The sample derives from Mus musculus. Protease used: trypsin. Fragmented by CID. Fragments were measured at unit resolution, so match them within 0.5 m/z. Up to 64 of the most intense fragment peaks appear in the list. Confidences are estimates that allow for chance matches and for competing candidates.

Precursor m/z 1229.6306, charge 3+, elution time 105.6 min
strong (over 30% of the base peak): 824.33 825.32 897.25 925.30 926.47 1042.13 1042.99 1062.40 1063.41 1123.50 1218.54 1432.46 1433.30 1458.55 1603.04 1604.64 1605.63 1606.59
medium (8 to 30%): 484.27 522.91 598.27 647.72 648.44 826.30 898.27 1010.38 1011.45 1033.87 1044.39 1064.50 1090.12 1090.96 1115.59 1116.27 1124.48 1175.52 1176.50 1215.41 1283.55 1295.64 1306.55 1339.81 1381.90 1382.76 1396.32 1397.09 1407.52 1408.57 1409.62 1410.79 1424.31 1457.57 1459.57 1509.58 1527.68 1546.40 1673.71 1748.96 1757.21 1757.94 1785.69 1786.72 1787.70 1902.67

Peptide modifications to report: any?
Reportable modification: yes; a TMT 6/10/11-plex tag on the N-terminus.

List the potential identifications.
1. (+229.16)-LYEFDLINGYFPTVNYTTMIHTPENPVIR, 0.99

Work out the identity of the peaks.
484.27 -> y4, 598.27 -> y5, 647.72 -> b9(2+), 824.33 -> y7, 825.32 -> y7 iso1, 897.25 -> b5, 898.27 -> b5 iso1, 925.30 -> y8, 1010.38 -> b6, 1011.45 -> b6 iso1, 1042.13 -> y18(2+), 1044.39 -> y9-H2O, 1062.40 -> y9, 1063.41 -> y9 iso1, 1090.12 -> b16(2+), 1115.59 -> y19(2+), 1123.50 -> b7, 1124.48 -> b7 iso1, 1175.52 -> y10, 1176.50 -> y10 iso1, 1306.55 -> y11, 1381.90 -> b21(2+), 1407.52 -> y12, 1408.57 -> y12 iso1, 1432.46 -> b22(2+), 1457.57 -> b10, 1604.64 -> b11, 1605.63 -> b11 iso1, 1673.71 -> a12, 1757.21 -> b28(2+), 1785.69 -> y15